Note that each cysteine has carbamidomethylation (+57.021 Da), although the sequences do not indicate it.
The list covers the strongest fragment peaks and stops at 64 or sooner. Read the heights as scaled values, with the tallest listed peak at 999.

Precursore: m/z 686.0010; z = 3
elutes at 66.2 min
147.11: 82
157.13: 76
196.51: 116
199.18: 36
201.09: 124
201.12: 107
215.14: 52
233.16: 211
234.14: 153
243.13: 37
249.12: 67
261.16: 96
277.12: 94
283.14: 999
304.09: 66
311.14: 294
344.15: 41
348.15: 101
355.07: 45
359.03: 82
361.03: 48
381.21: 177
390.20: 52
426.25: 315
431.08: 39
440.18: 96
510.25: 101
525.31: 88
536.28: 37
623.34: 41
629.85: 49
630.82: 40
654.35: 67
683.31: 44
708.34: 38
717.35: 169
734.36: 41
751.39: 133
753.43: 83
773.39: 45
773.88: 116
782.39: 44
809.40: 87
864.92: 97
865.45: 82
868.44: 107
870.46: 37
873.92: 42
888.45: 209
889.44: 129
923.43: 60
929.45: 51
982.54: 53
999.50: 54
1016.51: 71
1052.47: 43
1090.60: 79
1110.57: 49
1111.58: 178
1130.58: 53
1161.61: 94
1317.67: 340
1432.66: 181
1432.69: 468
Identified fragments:
- 147.11: y1
- 234.14: y2
- 381.21: y3
- 510.25: y4
- 623.34: y5
- 751.39: y6
- 888.45: y7
- 1016.51: y8
- 630.82: y10++
- 1317.67: y11
- 1432.69: y12
- 773.39: y13++
- 311.14: b2
- 440.18: b3
- 734.36: y6-NH3
- 999.50: y8-NH3
- 1111.58: y9-H2O
- 864.92: y15-NH3++
- 283.14: a2
- 201.09: EA internal
- 215.14: IE-CO internal
- 243.13: IE internal
- 249.12: FE-CO internal
- 277.12: FE internal
- 304.09: N[+0.9840]GM internal
- 348.15: FEA internal
- 390.20: IEF internal
Matches:
1. YFEAIN[+0.9840]GMLQHQIEFSK: near certain
PTMs: deamidation on N6
Precursor error: +1.9 ppm
Intensity explained: 58%
Bond coverage: 14 of 16
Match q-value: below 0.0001
Organism: Sordaria macrospora
Precursor neutral mass: 2054.981 Da
Order not fixed by the main ion series: Y1-F2, M8-L9

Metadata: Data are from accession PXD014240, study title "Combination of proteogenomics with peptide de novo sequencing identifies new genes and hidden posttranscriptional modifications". In terms of species, the sample is from Sordaria macrospora. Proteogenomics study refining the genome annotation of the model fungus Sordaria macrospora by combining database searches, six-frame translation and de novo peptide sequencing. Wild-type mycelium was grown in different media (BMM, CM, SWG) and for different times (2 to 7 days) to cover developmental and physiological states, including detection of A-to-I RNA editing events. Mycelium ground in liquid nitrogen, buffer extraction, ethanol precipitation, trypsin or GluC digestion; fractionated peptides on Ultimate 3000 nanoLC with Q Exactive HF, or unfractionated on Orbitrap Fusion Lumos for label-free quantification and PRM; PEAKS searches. Conditions of this sample: strain: R19027 (wild type); genotype: wild type; genome: PRJNA391581; material: mycelium; time: 7 days; medium: BMM liquid medium; method: trypsin digestion, pH 8. The peptides result from digestion with trypsin.